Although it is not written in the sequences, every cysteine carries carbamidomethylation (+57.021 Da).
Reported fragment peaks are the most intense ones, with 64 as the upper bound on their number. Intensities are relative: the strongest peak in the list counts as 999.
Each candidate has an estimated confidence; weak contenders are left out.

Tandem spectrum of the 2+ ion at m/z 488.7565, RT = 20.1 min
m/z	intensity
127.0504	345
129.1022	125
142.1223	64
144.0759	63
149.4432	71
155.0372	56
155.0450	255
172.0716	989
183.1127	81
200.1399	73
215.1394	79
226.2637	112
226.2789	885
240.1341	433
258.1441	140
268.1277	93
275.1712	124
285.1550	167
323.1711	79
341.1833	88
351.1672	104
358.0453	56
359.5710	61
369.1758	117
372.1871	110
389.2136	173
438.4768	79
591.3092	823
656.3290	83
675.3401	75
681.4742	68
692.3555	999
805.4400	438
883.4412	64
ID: GNLTTTNQK
Confidence in the match: 0.99
PTMs: none
Monoisotopic mass: 975.4985 Da
Matched intensity: 62%
Bond coverage: 5 of 8
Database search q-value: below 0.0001
Protein match: DNA-directed RNA polymerase subunit beta'' (rpoC2, Q7PCJ6)
Protein positions: 1470-1478
Organism: Chlamydomonas reinhardtii
Stretches of unproven order: G1-N2, Q8-K9
Peak identities:
275.1712  y2
389.2136  y3
591.3092  y5
692.3555  y6
805.4400  y7
172.0716  b2
285.1550  b3
129.1022  y1-H2O
258.1441  y2-NH3
372.1871  y3-NH3
155.0450  b2-NH3
268.1277  b3-NH3
369.1758  b4-NH3
144.0759  a2
215.1394  LT internal

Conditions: The study covers Synechocystis sp. PCC 6803 and Chlamydomonas reinhardtii. Recorded for this sample: extract: co-immunoprecipitation eluate, in-gel trypsin digest. Protein cleavage by trypsin. The fragments were produced by HCD.